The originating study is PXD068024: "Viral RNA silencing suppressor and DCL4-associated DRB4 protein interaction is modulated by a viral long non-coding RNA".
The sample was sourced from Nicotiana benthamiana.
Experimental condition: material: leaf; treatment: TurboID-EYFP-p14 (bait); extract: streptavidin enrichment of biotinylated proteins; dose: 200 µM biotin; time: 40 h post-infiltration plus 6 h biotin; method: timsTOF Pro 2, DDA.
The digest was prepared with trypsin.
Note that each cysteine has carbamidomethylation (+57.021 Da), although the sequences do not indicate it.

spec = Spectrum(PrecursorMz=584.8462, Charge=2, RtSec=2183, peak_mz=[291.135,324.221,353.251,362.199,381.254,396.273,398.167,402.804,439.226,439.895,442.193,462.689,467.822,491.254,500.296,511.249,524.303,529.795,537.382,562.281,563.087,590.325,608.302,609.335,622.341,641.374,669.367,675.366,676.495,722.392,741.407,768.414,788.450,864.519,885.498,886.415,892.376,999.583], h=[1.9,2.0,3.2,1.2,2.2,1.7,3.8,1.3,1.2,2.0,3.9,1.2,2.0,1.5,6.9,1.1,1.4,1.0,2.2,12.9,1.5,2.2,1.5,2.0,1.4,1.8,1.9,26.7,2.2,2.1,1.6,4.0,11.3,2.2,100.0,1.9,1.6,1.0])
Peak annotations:
y4	362.199
y5 +E	491.254
y6 +A	562.281
y7 +L	675.366
y8 +I	788.450
y9 +P	885.498
b4	381.254
b9	864.519
int PILAE	524.303
First choice: GLIPILAEGSAK
How sure: 0.50
Other candidates: GLIPLLAEGSAK (0.50)
Mass alone cannot separate the I and L versions.
Precursor neutral mass: 1167.678 Da